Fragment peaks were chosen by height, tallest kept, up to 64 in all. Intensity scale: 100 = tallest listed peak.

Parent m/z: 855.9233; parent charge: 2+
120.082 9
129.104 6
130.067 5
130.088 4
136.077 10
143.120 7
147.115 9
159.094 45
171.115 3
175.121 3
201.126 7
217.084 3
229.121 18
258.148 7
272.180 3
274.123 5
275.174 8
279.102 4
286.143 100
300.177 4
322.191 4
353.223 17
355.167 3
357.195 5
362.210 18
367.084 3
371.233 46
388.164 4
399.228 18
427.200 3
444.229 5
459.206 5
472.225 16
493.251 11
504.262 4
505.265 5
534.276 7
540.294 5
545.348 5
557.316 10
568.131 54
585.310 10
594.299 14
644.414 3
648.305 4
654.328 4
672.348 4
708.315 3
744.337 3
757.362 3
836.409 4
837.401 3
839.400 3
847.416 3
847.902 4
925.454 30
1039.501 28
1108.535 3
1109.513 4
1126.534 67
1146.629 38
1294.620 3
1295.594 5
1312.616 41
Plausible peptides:
- IDGLWSNAPYTMSGAK - 99%
Modified residues: none | Formula: C76H115N19O24S | Error: +13.9 ppm | Matched intensity: 74% | Measured neutral mass: 1709.832 Da
Fragment matches: 286.143: b_3 | 1126.534: y_11 | 371.233: a_4 | 159.094: imm(W) | 1312.616: y_12 | 925.454: y_9 | 1039.501: y_10 | 399.228: b_4 | 362.210: y_4 | 229.121: b_2 | 472.225: DGLW internal | 594.299: y_6 | 493.251: y_5 | 136.077: imm(Y) | 585.310: b_5 | 557.316: a_5 | 147.115: y_1 | 275.174: y_3 | 143.120: GL-CO internal | 258.148: a_3 | 201.126: a_2 | 129.104: y_1-H2O | 444.229: GLWS internal | 274.123: WS internal | 1295.594: y_12-NH3 | 459.206: WSNA internal | 357.195: GLW internal | 672.348: b_6 | 300.177: LW internal | 1109.513: y_11-NH3 | 836.409: y_8-H2O | 130.088: y_1-NH3 | 388.164: WSN internal | 654.328: b_6-H2O | 757.362: y_7 | 272.180: LW-CO internal | 847.416: precursor-NH3²⁺ | 171.115: GL internal

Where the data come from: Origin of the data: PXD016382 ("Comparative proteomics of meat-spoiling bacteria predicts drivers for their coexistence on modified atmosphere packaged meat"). Experimental condition: material: bacterial cells; medium: meat simulation medium; time: exponential growth phase. Proteins were subjected to digestion with trypsin. Fragmentation by HCD; spectra measured on Q Exactive HF-X.